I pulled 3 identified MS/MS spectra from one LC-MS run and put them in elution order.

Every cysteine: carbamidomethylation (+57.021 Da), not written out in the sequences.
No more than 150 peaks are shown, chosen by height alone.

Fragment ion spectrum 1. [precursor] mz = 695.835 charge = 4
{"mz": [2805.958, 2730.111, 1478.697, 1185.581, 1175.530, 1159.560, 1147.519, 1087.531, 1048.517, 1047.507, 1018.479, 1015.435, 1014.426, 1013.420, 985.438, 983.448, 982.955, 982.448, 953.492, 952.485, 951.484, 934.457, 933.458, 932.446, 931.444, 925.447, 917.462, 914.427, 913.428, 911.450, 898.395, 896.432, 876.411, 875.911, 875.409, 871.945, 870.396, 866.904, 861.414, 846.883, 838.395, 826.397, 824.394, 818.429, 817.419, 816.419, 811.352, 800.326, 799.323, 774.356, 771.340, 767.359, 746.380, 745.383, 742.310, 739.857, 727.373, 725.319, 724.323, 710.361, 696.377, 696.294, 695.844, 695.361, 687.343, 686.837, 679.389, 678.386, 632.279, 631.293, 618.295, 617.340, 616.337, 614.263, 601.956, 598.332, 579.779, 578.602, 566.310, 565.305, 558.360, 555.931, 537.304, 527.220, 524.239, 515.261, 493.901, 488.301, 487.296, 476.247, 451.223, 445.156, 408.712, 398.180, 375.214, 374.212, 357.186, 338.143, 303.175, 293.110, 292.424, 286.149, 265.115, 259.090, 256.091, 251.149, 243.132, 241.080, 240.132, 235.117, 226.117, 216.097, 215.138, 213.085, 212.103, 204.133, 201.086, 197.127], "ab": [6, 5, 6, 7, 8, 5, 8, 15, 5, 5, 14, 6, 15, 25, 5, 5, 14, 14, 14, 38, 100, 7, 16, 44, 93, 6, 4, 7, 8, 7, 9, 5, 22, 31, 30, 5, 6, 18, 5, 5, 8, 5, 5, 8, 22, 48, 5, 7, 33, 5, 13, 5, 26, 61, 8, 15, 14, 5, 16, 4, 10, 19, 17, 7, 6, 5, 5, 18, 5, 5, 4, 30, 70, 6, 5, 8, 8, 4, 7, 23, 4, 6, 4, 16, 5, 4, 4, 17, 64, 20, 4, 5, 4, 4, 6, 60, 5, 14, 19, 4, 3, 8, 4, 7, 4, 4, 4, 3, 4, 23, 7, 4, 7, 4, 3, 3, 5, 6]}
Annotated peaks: 303.175 y2, 374.212 y3, 487.296 y4, 616.337 y5, 745.383 y6, 816.419 y7, 408.712 y7^2, 931.444 y8, 1087.531 y10, 565.305 b5, 678.386 b6, 951.484 b9, 476.247 b9^2, 1185.581 b11, 875.409 b16^2, 982.448 b18^2, 826.397 b23^3, 286.149 y2-17, 357.186 y3-17, 598.332 y5-18, 727.373 y6-18, 913.428 y8-18, 774.356 b14-17^2, 838.395 b15-17^2, 866.904 b16-17^2, 201.086 internal-AE, 213.085 internal-DP, 215.138 internal-EL-28, 216.097 internal-SQ, 235.117 internal-PH, 241.080 internal-EE-18, 243.132 internal-EL, 251.149 internal-HI, 259.090 internal-EE, 265.115 internal-YE-28, 293.110 internal-YE, 338.143 internal-AEH, 398.180 internal-PHY, 445.156 internal-DAEE, 527.220 internal-PHYE, 742.310 internal-PHYESQ, 375.214 y3 13C, 488.301 y4 13C, 566.310 b5 13C, 617.340 y5 13C, 679.389 b6 13C, 746.380 y6 13C, 817.419 y7 13C, 818.429 y7 13C2, 875.911 b16^2 13C, 876.411 b16^2 13C2, 914.427 y8-18 13C, 932.446 y8 13C, 952.485 b9 13C, 953.492 b9 13C2, 982.955 b18^2 13C
Peptide: KVAEHISADPHYESQGVDAEELAQR via the M+1 peak [85%]; else none of these [15%]

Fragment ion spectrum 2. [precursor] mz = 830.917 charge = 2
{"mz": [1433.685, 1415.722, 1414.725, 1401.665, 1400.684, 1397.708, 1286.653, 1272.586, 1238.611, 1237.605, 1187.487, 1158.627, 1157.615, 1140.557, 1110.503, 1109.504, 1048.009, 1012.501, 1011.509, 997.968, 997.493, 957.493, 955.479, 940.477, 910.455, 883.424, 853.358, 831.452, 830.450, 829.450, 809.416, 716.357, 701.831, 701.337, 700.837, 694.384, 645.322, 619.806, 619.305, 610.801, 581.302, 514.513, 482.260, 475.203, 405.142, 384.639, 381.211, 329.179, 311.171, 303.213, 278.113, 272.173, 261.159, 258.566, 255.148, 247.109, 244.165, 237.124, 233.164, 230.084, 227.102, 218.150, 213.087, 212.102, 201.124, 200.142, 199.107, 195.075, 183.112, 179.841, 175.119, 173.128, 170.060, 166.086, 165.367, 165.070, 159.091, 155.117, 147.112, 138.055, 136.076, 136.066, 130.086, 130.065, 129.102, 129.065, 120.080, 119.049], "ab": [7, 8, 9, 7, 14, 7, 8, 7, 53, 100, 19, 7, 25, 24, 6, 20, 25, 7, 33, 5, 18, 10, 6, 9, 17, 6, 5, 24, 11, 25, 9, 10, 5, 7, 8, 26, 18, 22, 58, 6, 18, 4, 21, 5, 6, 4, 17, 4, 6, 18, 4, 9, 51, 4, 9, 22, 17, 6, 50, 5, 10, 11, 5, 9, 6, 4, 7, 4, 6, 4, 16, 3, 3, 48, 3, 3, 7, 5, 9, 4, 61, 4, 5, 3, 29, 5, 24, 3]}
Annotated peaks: 147.112 y1, 218.150 y2, 381.211 y3, 482.260 y4, 645.322 y5, 716.357 y6, 957.493 y8, 1157.615 y10, 1286.653 y11, 1414.725 y12, 247.109 b2, 129.102 y1-18, 130.086 y1-17, 201.124 y2-17, 940.477 y8-17, 1397.708 y12-17, 183.112 b2-64, 311.171 b3-64, 329.179 internal-SIQ, 405.142 internal-M(+15.99)QE, 136.076 imm. Y, 1158.627 y10 13C, 1415.722 y12 13C
Peptide: VM(+15.99)QESIQLAYTYAK [99%]
Probably mixed in: IFYPETTDIYDRK [z=2] - 261.159 b2, 303.213 y2, 581.302 y4, 694.384 y5, 809.416 y6, 910.455 y7, 1011.509 y8, 1237.605 y10

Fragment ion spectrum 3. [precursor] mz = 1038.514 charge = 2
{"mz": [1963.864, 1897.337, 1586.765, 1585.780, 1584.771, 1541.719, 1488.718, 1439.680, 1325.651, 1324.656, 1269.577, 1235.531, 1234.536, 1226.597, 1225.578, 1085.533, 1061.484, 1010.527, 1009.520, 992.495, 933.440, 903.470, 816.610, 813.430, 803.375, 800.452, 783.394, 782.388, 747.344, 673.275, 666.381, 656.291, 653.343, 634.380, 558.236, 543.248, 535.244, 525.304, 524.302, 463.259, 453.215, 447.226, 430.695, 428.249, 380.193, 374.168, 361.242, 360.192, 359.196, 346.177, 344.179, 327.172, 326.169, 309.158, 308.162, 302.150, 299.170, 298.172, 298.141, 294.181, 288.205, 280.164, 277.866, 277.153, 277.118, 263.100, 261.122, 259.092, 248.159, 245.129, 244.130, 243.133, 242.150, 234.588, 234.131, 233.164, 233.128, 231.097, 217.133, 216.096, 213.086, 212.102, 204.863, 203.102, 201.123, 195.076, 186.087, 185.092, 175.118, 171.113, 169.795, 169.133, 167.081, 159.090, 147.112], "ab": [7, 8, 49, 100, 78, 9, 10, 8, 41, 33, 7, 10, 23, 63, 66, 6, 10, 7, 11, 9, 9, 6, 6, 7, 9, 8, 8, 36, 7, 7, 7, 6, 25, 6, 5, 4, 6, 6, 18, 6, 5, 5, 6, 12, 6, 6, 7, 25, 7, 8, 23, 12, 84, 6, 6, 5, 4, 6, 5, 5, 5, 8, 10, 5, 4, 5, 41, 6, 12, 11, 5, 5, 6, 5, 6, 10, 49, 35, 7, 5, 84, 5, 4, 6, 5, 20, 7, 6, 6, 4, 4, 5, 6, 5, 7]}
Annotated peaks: 147.112 y1, 248.159 y2, 361.242 y3, 524.302 y4, 653.343 y5, 782.388 y6, 1009.520 y8, 1225.578 y10, 1324.656 y11, 1584.771 y13, 231.097 b2, 344.179 b3, 992.495 y8-17, 213.086 b2-18, 326.169 b3-18, 203.102 a2, 217.133 internal-FP-28, 233.128 internal-PY-28, 243.133 internal-IE, 245.129 internal-FP, 259.092 internal-EE, 261.122 internal-PY, 277.153 internal-YL, 360.192 internal-PYV, 234.131 internal-PY-28 13C, 327.172 b3-18 13C, 525.304 y4 13C, 783.394 y6 13C, 1010.527 y8 13C, 1325.651 y11 13C, 1585.780 y13 13C
Peptide: ETLFPYVSENIEEYLTK via the M+1 peak [99%]

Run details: The material is from Mytilus edulis. Sample conditions: material: digestive gland mitochondria; extract: phosphoprotein enrichment; treatment: normoxic control. Protein cleavage by trypsin. Acquired on Q Exactive.